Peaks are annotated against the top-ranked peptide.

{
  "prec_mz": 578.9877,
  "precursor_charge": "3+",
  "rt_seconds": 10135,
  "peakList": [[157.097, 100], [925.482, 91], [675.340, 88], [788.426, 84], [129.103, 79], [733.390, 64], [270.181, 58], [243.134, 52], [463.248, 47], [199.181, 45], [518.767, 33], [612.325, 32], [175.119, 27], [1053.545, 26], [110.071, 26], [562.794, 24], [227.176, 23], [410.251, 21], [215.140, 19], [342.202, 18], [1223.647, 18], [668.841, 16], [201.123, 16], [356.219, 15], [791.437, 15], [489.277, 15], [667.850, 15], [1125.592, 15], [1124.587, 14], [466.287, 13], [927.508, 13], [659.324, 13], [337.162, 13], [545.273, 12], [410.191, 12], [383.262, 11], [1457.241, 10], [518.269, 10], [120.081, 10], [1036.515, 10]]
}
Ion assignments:
- 175.119: y1 +R
- 489.277: y4 +NTV
- 675.340: y6 +GE
- 788.426: y7 +L
- 925.482: y8 +H
- 463.248: y8^2
- 1053.545: y9 +Q
- 1124.587: y10 +A
- 562.794: y10^2
- 1223.647: y11 +V
- 612.325: y11^2
- 733.390: y13^2 +LE
- 157.097: b1 +(+43.01)-L
- 270.181: b2 +I
- 383.262: b3 +L
- 1036.515: y9-NH3
- 518.269: y9-H2O^2
- 518.767: y9-NH3^2
- 667.850: y12-H2O^2
- 129.103: a1
- 199.181: internal IL-CO
- 201.123: internal TV
- 215.140: internal LE-CO
- 227.176: internal IL
- 243.134: internal LE
- 337.162: internal AQH
- 342.202: internal LEV
- 356.219: internal ILE
- 110.071: H immonium
- 1125.592: y10 iso1
Candidate: (+43.01)-LILEVAQHLGENTVR
Confidence in the match: 0.80
Precursor neutral mass: 1733.941 Da

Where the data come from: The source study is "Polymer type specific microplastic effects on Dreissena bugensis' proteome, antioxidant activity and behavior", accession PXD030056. The analysed material came from Dreissena rostriformis bugensis. Experimental condition: material: digestive gland. Cleaved with trypsin. Mass spectrometer: Q Exactive HF-X.